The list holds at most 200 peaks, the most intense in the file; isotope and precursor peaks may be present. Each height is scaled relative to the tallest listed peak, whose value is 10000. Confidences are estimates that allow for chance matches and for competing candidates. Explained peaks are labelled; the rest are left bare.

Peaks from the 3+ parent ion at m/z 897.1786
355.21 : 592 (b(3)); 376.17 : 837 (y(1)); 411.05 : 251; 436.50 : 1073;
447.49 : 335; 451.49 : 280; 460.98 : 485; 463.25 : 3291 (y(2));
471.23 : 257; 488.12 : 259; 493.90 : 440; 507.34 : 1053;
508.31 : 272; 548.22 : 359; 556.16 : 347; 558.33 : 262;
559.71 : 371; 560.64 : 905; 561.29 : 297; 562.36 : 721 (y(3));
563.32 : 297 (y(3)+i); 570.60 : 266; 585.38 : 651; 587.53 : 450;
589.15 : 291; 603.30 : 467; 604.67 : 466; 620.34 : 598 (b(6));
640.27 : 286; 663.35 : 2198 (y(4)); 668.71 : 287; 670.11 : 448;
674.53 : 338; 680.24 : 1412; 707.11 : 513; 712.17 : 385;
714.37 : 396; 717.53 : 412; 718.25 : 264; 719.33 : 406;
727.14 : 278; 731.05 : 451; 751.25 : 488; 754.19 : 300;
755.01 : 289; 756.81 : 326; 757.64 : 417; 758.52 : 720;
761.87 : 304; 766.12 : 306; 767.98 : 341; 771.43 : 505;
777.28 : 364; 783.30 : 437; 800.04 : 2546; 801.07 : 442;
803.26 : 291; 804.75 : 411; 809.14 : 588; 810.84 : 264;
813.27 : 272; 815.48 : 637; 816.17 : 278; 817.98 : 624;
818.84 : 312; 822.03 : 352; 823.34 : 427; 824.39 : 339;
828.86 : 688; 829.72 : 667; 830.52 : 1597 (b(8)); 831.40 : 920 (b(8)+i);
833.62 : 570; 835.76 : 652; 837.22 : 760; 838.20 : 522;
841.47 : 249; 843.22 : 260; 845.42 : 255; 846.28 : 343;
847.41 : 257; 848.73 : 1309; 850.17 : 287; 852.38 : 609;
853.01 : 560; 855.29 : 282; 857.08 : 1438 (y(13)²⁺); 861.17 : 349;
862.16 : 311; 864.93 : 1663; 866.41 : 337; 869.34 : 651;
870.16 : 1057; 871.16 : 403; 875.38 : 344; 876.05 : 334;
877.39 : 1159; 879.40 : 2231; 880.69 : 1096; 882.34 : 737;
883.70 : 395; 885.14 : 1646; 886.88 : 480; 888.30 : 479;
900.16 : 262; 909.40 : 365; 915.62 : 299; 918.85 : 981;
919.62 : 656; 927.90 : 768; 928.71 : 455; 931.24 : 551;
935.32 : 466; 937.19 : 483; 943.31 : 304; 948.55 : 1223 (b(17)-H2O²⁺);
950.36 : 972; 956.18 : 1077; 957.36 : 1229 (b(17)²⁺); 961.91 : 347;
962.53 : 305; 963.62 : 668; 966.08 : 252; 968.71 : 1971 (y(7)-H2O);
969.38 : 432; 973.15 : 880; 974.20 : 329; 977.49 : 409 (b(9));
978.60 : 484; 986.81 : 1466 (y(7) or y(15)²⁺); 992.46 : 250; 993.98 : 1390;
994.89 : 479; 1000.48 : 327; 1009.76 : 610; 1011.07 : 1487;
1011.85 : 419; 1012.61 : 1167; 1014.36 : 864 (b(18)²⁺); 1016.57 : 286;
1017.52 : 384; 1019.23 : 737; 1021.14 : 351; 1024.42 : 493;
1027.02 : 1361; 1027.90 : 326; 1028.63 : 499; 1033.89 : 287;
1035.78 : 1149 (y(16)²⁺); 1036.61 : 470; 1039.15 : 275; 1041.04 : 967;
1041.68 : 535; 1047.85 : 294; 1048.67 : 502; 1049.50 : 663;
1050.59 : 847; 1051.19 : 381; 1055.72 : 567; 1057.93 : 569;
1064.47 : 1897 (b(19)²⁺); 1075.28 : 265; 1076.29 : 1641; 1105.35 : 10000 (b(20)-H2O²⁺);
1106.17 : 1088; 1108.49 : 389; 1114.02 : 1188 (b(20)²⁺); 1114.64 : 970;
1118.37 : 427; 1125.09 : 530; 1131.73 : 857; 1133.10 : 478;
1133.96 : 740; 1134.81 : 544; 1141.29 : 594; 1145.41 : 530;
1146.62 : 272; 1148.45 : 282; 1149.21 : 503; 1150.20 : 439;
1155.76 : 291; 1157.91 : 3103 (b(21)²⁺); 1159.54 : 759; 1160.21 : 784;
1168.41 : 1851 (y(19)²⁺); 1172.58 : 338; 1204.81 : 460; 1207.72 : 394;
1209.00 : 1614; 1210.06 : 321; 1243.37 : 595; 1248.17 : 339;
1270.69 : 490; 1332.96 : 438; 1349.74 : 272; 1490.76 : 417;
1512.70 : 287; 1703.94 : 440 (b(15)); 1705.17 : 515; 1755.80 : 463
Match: LLQPPAPIM(+15.99)PLDTNWPLLTVSK(+229.16) (probable)
PTMs: oxidation on M9 and a TMT 6/10/11-plex tag on K22
Calculated mass: 2688.5127 Da
Mass error: +0.5 ppm
Matched intensity: 29%
Cleavages seen: 10 of 21
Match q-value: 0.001
Source protein: Coatomer subunit alpha (COPA, P53621)
Residues: 794-815
Neutral mass: 2688.514 Da

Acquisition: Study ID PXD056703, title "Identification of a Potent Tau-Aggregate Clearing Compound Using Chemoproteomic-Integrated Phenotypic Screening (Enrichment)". Species of origin: Homo sapiens. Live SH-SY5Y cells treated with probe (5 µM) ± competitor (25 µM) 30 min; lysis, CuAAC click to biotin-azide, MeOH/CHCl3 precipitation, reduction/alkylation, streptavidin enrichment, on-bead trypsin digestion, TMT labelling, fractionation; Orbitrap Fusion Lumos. The sample: strain: SH-SY5Y; material: cell lysate; extract: streptavidin enrichment of probe-labelled proteins. The proteins had been digested by trypsin. Acquisition details: instrument Orbitrap Fusion Lumos, fragmentation CID. Expect fragment mass errors of up to 0.5 m/z.